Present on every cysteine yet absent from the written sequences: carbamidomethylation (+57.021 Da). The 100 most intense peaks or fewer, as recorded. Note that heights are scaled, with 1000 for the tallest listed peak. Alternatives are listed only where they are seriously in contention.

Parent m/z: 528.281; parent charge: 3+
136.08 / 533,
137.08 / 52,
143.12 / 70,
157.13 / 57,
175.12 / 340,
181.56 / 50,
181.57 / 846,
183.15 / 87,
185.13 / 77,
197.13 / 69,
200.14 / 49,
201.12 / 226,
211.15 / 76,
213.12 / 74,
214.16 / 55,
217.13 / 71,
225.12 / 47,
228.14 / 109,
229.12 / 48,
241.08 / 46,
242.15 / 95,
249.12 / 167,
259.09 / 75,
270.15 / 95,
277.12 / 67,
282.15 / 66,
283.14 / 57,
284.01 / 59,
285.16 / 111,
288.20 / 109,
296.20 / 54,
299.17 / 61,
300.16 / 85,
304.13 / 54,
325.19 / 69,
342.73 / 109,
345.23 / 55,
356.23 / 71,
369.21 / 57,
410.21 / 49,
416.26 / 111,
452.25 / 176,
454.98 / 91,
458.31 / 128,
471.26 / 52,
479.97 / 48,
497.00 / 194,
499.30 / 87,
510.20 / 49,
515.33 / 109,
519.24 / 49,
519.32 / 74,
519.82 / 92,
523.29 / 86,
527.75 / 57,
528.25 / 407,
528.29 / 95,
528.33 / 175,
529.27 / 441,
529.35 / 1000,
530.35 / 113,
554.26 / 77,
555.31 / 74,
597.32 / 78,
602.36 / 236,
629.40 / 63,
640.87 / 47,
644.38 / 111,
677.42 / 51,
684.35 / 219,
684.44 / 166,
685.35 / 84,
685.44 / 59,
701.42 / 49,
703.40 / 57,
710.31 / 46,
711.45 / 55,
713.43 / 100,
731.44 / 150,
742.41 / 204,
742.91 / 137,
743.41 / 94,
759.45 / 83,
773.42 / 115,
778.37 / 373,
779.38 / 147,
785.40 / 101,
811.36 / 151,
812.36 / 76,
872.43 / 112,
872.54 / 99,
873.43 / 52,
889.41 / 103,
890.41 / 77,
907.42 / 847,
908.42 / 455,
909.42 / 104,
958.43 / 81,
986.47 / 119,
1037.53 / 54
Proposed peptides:
1. VSTVPINSTSFQFR (confidence 0.90)
Monoisotopic mass: 1581.8151 Da
Backbone bonds with an ion: 6 of 13
Protein: MYG1 protein YER156C (YER156C, P40093)
Protein's organism: Saccharomyces cerevisiae
Fragment assignments: y1+ = 175.12, y4+ = 597.32, y5+ = 684.35, y6+ = 785.40, y7+ = 872.43, y8+ = 986.47, b3-H2O+ = 270.15, b4-H2O+ = 369.21, y5+ isotope = 685.35, y7+ isotope = 873.43

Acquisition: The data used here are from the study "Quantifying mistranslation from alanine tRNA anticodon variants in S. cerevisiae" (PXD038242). The material is from Saccharomyces cerevisiae. Sample details: material: cells; medium: medium lacking leucine and uracil. Digest: trypsin. The measurements used Orbitrap Eclipse as the mass spectrometer and HCD for fragmentation.